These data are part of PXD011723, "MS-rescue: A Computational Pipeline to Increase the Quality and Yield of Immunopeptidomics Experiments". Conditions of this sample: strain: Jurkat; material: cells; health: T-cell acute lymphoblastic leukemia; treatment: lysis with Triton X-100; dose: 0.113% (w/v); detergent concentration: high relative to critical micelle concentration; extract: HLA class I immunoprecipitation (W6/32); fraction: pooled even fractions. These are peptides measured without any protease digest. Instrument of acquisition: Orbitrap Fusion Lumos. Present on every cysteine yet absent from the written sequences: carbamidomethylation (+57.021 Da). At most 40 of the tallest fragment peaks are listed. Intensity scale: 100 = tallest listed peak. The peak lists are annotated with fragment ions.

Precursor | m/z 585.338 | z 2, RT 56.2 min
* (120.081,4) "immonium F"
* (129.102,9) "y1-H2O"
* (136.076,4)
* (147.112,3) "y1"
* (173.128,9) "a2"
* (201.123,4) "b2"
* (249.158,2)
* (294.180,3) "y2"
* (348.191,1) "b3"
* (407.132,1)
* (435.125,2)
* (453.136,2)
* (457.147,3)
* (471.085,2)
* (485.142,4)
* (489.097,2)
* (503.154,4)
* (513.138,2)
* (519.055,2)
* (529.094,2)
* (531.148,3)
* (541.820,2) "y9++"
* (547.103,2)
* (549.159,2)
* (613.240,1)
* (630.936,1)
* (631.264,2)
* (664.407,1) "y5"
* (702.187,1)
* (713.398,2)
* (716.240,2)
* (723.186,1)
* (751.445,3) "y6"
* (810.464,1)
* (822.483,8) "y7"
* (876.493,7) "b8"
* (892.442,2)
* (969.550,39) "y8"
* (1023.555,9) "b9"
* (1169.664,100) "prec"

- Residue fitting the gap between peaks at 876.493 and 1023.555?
  A residue mass of 147.068, that of phenylalanine (F), matches the observed gap of 147.062.

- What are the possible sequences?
  SLFASRTLFK (0.99)